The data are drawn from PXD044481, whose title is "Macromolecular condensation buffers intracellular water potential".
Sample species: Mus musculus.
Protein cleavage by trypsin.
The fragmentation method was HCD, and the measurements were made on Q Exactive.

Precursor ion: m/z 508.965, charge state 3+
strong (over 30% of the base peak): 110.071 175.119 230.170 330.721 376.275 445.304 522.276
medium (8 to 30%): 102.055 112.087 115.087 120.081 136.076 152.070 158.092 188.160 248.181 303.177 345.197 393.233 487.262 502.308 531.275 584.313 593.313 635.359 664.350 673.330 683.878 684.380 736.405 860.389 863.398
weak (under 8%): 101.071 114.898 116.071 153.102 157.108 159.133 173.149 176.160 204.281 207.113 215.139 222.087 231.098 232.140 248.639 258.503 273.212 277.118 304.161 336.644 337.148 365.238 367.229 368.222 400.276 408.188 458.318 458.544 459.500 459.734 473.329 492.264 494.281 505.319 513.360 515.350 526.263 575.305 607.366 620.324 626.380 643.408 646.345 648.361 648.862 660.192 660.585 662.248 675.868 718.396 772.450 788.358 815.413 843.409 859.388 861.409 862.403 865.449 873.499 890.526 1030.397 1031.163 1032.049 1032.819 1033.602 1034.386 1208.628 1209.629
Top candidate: (tmt)-YEITEQRK(tmt), very high, 99%
Modifications: a TMT 6/10/11-plex tag on the N-terminus and a TMT 6/10/11-plex tag on K8
Molecular formula: C62[13C]8H115N15[15N]2O20
Cleavages seen: 6 of 7
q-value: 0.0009
Protein match: Large ribosomal subunit protein eL6 (Rpl6, P47911)
Location: 248-255
Precursor neutral mass: 1523.873 Da
Labelled peaks:
  101.071 immonium Q
  102.055 immonium E
  112.087 immonium R-NH3
  136.076 immonium Y
  230.170 cleaved tag
  330.721 y3^2
  365.238 a1
  376.275 y1
  393.233 b1
  494.281 a2
  502.308 y6^2
  515.350 y2-NH3
  522.276 b2
  575.305 b7^2
  607.366 a3
  635.359 b3
  643.408 y3-NH3
  718.396 b4-H2O
  736.405 b4
  772.450 y4-NH3
  865.449 b5
  873.499 y5-NH3
  890.526 y5